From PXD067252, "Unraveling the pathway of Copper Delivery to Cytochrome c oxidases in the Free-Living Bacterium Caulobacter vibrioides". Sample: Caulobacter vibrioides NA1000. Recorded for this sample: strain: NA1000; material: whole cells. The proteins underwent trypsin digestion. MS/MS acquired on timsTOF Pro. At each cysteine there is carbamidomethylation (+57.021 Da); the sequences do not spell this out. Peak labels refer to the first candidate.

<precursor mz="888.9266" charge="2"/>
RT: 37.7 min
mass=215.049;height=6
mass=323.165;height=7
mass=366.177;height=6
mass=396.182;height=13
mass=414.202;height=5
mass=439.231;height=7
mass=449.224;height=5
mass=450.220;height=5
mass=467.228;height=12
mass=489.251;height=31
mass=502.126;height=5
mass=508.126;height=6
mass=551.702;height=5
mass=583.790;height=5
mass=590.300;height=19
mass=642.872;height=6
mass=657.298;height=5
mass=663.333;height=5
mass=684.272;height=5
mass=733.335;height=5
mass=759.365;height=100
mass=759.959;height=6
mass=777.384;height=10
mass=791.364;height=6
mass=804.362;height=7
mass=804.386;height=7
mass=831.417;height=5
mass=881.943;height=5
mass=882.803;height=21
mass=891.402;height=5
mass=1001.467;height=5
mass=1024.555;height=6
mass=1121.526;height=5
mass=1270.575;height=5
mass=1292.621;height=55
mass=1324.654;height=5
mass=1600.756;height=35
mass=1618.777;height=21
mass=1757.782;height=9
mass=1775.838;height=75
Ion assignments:
414.202: b5
467.228: b6-H2O
489.251: y5
590.300: y6
759.365: y15²⁺
1001.467: b11
1270.575: b13-H2O
1292.621: y12
1600.756: y16-H2O
1618.777: y16
Peptide: ASTPGAPSFGQWTPMGGK
Estimated confidence: high
Modified residues: none
Molecular formula: C79H117N21O24S
Calculated mass: 1775.8301 Da
Mass error: +4.8 ppm
Share of listed intensity explained: 52%
Cleavages seen: 7 of 17
From protein: Uncharacterized protein (CCNA_00318, A0A0H3C499)
Protein's organism: Caulobacter vibrioides
Order not shown by the fragments: A1-S2, P4-G5, P7-Q11, P14-K18